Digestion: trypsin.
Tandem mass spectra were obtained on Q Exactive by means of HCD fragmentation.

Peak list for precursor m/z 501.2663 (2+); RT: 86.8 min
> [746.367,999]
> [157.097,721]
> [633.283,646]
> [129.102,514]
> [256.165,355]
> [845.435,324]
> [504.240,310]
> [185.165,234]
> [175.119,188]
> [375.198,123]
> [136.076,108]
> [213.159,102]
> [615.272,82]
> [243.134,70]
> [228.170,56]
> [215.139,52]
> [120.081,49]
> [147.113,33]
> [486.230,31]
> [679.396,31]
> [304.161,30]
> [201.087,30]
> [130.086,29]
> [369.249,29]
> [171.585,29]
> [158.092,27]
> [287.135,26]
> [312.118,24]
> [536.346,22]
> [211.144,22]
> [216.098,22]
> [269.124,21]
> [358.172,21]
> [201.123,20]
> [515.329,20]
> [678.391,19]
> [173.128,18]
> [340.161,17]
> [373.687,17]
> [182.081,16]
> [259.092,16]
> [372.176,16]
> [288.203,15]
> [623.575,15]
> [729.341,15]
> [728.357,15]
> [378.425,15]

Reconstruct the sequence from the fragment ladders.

A neutral mass of 1000.518 Da follows from the precursor at m/z 501.2663 with charge 2+.

y-ion ladder, read starting at the C-terminus, from H2O plus a proton (19.018):
y1 175.119: +156.101 = R
y2 304.161: +129.042 = E
y3 375.198: +71.037 = A
y4 504.240: +129.042 = E
y5 633.283: +129.043 = E
y6 746.367: +113.084 = L/I
y7 845.435: +99.068 = V
How far from the last y ion to MH+? 156.09 = a gap that fits R, or G + V (order open)

With a proton (1.007) as the starting point, the b ladder from the N-terminus reads:
b? 157.097: +156.090 = a gap that fits R, or G + V (order open)
b? 256.165: +99.068 = V
b? 369.249: +113.084 = L/I

That gives [gap 156.090]VLEEAER; these steps do not settle the rest. L = Leu or Ile.

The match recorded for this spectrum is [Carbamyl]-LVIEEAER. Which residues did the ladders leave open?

- [Carbamyl]-L: calculated 156.090, observed 156.090
Its calculated mass is 1000.519 Da, and the precursor gives 1000.518.

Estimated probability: 0.85
Ions assigned: 129.102: a1; 157.097: b1; 158.092: y1-NH3; 175.119: y1; 185.165: internal VI-CO; 201.087: internal EA; 213.159: internal VI; 215.139: internal IE-CO; 228.170: a2; 243.134: internal IE; 256.165: b2; 259.092: internal EE; 287.135: y2-NH3; 304.161: y2; 358.172: y3-NH3; 369.249: b3; 372.176: internal IEE; 373.687: y6^2; 375.198: y3; 486.230: y4-H2O; 504.240: y4; 615.272: y5-H2O; 633.283: y5; 728.357: y6-H2O; 729.341: y6-NH3; 746.367: y6; 845.435: y7